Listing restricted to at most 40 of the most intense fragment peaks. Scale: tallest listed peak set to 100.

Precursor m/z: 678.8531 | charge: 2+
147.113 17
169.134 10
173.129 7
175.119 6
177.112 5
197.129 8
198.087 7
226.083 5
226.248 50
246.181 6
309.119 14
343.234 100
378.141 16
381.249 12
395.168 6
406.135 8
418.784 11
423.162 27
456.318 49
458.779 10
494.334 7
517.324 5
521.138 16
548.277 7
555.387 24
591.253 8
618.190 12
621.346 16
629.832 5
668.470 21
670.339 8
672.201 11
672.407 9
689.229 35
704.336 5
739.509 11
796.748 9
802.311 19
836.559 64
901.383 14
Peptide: [Gln->pyro-Glu]-QNT[Phospho]NPALVIPVK, probability 0.99
Elemental formula: C58H98N15O20P
Matched intensity: 77%
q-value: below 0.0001
Observed mass: 1355.692 Da
Residues the ladder does not order: Q1-N2, T3-N4
Labelled peaks:
y1 147.113
int. PV-CO 169.134
int. PV 197.129
a2 198.087
b2 226.083
y2 246.181
b3-H3PO4 309.119
y3 343.234
int. PALV 381.249
y8++ 418.784
b4-H3PO4 423.162
y4 456.318
int. PALVI 494.334
y10-H3PO4++ 517.324
b4 521.138
y5 555.387
b6-H3PO4 591.253
b5 618.190
y6 668.470
prec-NH3++ 670.339
b6-NH3 672.201
b6 689.229
b7-H3PO4 704.336
y7 739.509
b7 802.311
y8 836.559
b8 901.383

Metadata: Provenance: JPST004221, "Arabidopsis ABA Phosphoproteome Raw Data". Sampled organism(s): Arabidopsis thaliana. Conditions of this sample: strain: Col-0; genotype: wild type; material: root; treatment: abscisic acid (ABA); dose: 50 µM; time: 0 min; extract: phosphopeptide enrichment (HAMMOC). The digest was prepared with trypsin. Spectra from Q Exactive, fragmentation method HCD.